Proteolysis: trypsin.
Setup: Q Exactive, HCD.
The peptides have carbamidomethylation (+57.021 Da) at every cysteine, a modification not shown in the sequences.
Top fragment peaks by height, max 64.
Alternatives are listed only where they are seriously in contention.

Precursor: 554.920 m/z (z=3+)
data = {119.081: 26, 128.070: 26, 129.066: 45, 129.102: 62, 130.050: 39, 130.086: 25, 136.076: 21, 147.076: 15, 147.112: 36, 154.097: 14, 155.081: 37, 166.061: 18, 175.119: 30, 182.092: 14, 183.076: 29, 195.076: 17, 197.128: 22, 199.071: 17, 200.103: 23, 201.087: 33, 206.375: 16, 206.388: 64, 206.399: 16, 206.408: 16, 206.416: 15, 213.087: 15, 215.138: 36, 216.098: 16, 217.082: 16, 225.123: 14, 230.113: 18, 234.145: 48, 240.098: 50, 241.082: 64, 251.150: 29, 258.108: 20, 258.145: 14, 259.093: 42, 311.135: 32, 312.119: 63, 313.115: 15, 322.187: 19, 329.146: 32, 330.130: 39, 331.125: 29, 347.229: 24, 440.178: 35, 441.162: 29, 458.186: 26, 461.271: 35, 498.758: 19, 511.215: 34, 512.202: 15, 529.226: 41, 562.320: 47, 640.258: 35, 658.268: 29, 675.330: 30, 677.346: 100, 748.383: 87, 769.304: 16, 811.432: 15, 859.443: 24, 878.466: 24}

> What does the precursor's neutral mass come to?
Take the m/z, subtract 1.00728, multiply what remains by 3, and you get 1661.738 Da.

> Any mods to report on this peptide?
Yes. Modification(s): deamidation on N10.

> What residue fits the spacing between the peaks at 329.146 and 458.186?
The gap is 129.040, which matches glutamate (E), residue mass 129.043.

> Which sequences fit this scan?
QAEEAEEQAN(+0.98)TNLSK
Confidence: very high

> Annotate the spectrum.
y1-H2O 129.102
y1-NH3 130.086
y1 147.112
b2-H2O 182.092
b2-NH3 183.076
internal N(+0.98)T-H2O 199.071
b2 200.103
internal AE 201.087
internal TN 216.098
internal N(+0.98)T 217.082
internal EQ-CO 230.113
y2 234.145
internal EQ-H2O 240.098
internal EE-H2O 241.082
internal EQ 258.108
internal EE 259.093
b3-H2O 311.135
b3-NH3 312.119
internal N(+0.98)TN-H2O 313.115
b3 329.146
internal AEE 330.130
internal N(+0.98)TN 331.125
y3 347.229
b4-H2O 440.178
b4-NH3 441.162
b4 458.186
y4 461.271
b5-H2O 511.215
b5-NH3 512.202
b5 529.226
y5 562.320
b6-H2O 640.258
b6 658.268
y6 677.346
y7 748.383
b7-H2O 769.304